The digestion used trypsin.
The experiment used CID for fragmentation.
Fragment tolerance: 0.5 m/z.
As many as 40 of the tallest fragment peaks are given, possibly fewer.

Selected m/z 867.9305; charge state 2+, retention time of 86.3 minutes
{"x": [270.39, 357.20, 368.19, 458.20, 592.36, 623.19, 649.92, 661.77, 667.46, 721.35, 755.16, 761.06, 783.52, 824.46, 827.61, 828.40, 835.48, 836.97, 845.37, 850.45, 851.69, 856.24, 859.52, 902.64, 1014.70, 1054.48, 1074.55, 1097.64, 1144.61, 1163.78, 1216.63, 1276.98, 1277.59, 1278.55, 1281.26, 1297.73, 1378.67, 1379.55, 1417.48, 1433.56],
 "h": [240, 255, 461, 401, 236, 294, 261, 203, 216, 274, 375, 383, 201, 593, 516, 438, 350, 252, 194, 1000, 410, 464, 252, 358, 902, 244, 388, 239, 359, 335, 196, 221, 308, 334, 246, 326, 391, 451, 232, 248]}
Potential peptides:
- (-17.03)-QPNDPGELTNEVTPIK [tentative, 45%]
- (-17.03)-QPNDPGEITNEVTPIK [tentative, 45%]
I/L variants: identical fragment masses.
Fragment ions for the first candidate: [(357.20, "y3"), (458.20, "y4"), (1014.70, "y9"), (1297.73, "y12"), (592.36, "b6"), (721.35, "b7"), (1277.59, "b12"), (1378.67, "b13"), (783.52, "y7-17")]